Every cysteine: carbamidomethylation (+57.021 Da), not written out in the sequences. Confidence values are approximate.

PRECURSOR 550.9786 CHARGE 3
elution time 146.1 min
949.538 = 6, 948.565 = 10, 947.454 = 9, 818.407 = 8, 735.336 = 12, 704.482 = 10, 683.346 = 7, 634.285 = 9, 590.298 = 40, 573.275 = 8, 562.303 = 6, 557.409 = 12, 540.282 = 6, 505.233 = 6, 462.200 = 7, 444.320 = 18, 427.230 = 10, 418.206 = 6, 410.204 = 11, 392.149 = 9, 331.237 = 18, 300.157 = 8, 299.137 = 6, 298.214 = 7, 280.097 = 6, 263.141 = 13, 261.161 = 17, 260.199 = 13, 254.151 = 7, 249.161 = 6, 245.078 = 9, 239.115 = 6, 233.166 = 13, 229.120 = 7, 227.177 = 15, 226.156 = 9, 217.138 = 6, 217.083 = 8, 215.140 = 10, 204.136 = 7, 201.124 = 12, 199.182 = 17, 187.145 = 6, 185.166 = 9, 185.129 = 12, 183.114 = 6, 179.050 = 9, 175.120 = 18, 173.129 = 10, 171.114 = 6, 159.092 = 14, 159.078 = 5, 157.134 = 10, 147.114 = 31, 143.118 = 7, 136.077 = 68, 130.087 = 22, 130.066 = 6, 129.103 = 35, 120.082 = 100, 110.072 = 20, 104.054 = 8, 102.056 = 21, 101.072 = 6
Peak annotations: 147.114 -> y1; 260.199 -> y2; 331.237 -> y3; 444.320 -> y4; 557.409 -> y5; 704.482 -> y6; 226.156 -> b2; 427.230 -> b4; 590.298 -> b5; 818.407 -> b7; 947.454 -> b8; 129.103 -> y1-H2O; 130.087 -> y1-NH3; 410.204 -> b4-NH3; 573.275 -> b5-NH3; 562.303 -> a5; 157.134 -> int(LA-CO); 185.129 -> int(LA); 199.182 -> int(LL-CO); 201.124 -> int(LD-CO); 217.083 -> int(DE-CO); 227.177 -> int(LL); 229.120 -> int(LD); 233.166 -> int(FL-CO); 245.078 -> int(DE); 261.161 -> int(FL); 298.214 -> int(LLA); 299.137 -> int(PSN); 392.149 -> int(DEF); 462.200 -> int(PSNY); 505.233 -> int(LDEF); 102.056 -> imm E; 120.082 -> imm F; 136.077 -> imm Y
Proposed peptide: KPSNYLDEFLLAIK
Reliability: confident, 99%
Modifications: none | Molecular formula: C78H123N17O22 | Theoretical neutral mass: 1649.9029 Da | Protein match: Lysophospholipase NTE1 (NTE1, Q5A368) | Location: 126-139 | Organism: Candida albicans

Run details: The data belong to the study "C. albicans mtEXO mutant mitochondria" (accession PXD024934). Taxonomy: Candida albicans. Sample conditions: material: isolated mitochondria; extract: FASP trypsin digest. Peptides were produced with trypsin as the protease. Instrument = LTQ Orbitrap Elite; fragmentation = HCD.